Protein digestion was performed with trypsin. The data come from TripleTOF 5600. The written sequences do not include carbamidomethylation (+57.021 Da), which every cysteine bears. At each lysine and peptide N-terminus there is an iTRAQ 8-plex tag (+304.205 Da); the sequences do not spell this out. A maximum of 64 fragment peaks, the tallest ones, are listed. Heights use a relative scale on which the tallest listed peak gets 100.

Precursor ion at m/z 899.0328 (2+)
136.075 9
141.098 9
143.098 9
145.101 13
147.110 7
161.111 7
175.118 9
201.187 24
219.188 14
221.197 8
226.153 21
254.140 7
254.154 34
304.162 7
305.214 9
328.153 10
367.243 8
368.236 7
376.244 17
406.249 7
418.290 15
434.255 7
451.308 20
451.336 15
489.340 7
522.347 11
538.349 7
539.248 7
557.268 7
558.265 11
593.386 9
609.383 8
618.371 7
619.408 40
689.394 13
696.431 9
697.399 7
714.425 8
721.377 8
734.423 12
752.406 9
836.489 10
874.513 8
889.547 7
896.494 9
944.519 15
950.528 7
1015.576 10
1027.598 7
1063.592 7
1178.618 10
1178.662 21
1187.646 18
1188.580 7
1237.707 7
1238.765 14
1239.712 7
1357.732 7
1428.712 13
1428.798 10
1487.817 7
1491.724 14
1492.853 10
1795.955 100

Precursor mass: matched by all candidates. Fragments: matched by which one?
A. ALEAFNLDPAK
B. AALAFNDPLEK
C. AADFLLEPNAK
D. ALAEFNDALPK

Answer: A (ALEAFNLDPAK).

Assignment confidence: 0.99
Peak annotations:
m/z 376.244: b1
m/z 451.308: y1
m/z 489.340: b2
m/z 522.347: y2
m/z 618.371: b3
m/z 619.408: y3
m/z 689.394: b4
m/z 734.423: y4
m/z 836.489: b5
m/z 944.519: y6-NH3
m/z 950.528: b6
m/z 1063.592: b7
m/z 1178.618: b8